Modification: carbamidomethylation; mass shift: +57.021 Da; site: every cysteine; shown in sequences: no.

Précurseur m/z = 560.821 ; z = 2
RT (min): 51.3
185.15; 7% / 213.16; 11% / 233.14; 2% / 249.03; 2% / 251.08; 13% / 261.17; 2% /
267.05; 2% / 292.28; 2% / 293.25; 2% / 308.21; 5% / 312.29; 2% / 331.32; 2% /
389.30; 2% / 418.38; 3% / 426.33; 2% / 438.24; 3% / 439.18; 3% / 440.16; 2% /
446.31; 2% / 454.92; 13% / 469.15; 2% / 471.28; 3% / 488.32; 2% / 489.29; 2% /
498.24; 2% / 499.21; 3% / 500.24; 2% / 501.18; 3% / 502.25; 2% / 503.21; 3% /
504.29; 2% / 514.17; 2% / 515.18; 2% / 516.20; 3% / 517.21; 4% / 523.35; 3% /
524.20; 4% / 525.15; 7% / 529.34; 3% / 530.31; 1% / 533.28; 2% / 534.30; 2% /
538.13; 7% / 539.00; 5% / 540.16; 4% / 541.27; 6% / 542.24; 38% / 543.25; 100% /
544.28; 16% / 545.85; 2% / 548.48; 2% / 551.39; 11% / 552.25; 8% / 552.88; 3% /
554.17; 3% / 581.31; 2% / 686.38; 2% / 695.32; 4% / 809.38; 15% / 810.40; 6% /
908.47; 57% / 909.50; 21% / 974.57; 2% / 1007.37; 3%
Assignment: IVVNNYSLAK
Est. probability: 0.99
Could also be: none in contention
Elemental formula: C51H85N13O15 | Monoisotopic mass: 1119.6288 Da | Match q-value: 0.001 | Taxon: Borreliella burgdorferi | Precursor neutral mass: 1119.627 Da | Residues the ladder does not order: I1-V2, S7-K10
Annotation:
  908.47 y8
  909.50 y8 iso1
  809.38 y7
  454.92 y8++
  213.16 b2
  185.15 a2
  810.40 y7 iso1
  695.32 y6
  418.38 y4
  523.35 b5-NH3
  581.31 y5

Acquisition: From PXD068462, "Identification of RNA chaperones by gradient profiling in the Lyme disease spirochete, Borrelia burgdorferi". Taxonomy: Borreliella burgdorferi. Cell lysate separated on 10-40% glycerol gradient into 20 fractions; filter-aided SDS/urea digestion with trypsin, C18 desalting; nanoAcquity BEH C18 nanoLC, LTQ Orbitrap Velos, top-10 data-dependent CID, label-free. Sample conditions: run type: fraction series; strain: B31-5A4; material: cell lysate; medium: BSK-II medium; extract: glycerol gradient 10-40% fraction; fraction: fraction 5. Digestion protease: trypsin. The instrument was LTQ Orbitrap Velos, and the fragmentation method was CID. Fragments were measured at unit resolution, so match them within 0.5 m/z.